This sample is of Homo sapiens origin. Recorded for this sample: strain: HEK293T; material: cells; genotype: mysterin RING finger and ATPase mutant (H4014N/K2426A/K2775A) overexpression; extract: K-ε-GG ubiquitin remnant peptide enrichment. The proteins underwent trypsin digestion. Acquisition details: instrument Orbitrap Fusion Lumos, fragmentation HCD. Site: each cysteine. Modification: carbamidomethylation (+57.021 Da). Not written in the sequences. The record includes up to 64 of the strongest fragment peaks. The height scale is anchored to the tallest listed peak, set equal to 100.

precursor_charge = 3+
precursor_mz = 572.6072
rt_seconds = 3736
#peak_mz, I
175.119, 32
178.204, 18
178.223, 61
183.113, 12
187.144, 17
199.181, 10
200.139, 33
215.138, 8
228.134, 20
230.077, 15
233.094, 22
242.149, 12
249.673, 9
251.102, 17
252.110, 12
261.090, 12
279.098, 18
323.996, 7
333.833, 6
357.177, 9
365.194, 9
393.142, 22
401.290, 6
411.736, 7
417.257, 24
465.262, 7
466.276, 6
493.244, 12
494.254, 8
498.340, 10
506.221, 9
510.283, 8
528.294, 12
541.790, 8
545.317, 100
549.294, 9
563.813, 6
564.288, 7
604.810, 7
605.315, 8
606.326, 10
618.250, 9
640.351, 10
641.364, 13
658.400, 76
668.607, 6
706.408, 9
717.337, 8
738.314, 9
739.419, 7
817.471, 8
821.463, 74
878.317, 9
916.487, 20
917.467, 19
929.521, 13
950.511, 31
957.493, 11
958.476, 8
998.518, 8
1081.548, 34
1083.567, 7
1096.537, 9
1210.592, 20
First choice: YDNLEMEYLQK[+114.0429]R, probability 99%
Modifications: a diglycine remnant of ubiquitin on K11; Elemental formula: C74H114N20O25S; Calculated mass: 1714.7985 Da; Precursor error: +0.8 ppm; Explained intensity: 54%; Cleavages seen: 10 of 11; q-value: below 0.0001; From protein: Nuclear pore complex protein Nup133 (NUP133, Q8WUM0); Location: 832-843; Neutral mass: 1714.800 Da
Interpreted peaks: 545.317 y3 | 658.400 y4 | 821.463 y5 | 1081.548 y7 | 200.139 internal-NL-28 | 175.119 y1 | 950.511 y6 | 417.257 y2 | 393.142 b3 | 228.134 internal-NL | 1210.592 y8 | 279.098 b2 | 251.102 a2 | 230.077 internal-DN | 528.294 y3-17 | 261.090 b2-18 | 242.149 internal-LQ | 878.317 b7-17 | 357.177 internal-NLE | 506.221 b4